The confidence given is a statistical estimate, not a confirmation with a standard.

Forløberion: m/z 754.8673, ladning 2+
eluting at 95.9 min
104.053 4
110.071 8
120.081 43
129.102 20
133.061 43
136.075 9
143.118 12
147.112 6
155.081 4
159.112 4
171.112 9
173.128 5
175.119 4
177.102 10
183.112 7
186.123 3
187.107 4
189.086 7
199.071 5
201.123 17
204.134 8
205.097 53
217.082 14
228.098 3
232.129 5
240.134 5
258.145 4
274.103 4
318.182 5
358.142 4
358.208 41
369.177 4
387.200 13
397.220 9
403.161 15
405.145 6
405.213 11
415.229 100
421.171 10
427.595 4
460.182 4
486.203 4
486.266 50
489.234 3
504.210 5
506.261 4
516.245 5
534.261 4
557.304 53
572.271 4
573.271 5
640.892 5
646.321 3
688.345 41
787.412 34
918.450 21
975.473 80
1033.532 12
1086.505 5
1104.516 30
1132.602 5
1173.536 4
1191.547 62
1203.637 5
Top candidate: FGISEGMVMAAGPGGK
Probability correct: 99%
Chemical formula: C65H105N17O20S2; Explained intensity: 82%; Cleavages seen: 13 of 15; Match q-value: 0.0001; Source protein: Methionine--tRNA ligase (metG, Q8X7E7); Neutral mass: 1507.720 Da
Ion assignments: 147.11 y1, 204.13 y2, 358.21 y4, 415.23 y5, 486.27 y6, 557.30 y7, 688.35 y8, 787.41 y9, 918.45 y10, 975.47 y11, 1104.52 y12, 1191.55 y13, 205.10 b2, 318.18 b3, 405.21 b4, 129.10 y1-18, 186.12 y2-18, 187.11 y2-17, 1086.51 y12-18, 1173.54 y13-18, 387.20 b4-18, 516.25 b5-18, 573.27 b6-18, 177.10 a2, 143.12 internal GI-28, 155.08 internal GP, 171.11 internal GI, 173.13 internal IS-28, 183.11 internal IS-18, 189.09 internal SE-28, 199.07 internal SE-18, 201.12 internal IS, 217.08 internal SE, 240.13 internal GIS-18, 258.15 internal GIS, 274.10 internal SEG, 405.15 internal SEGM, 104.05 imm(M), 120.08 imm(F)

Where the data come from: A multicistronic plasmid carrying several genes relevant to a synthetic cell, forming a partial minimal genome, was expressed in the recombinant PURE cell-free system. Sample conditions: material: cell-free expression reaction (PURE system); time: 16 h at 37 °C; extract: tryptic digest. Peptides were produced with trypsin as the protease. Acquired on Q Exactive.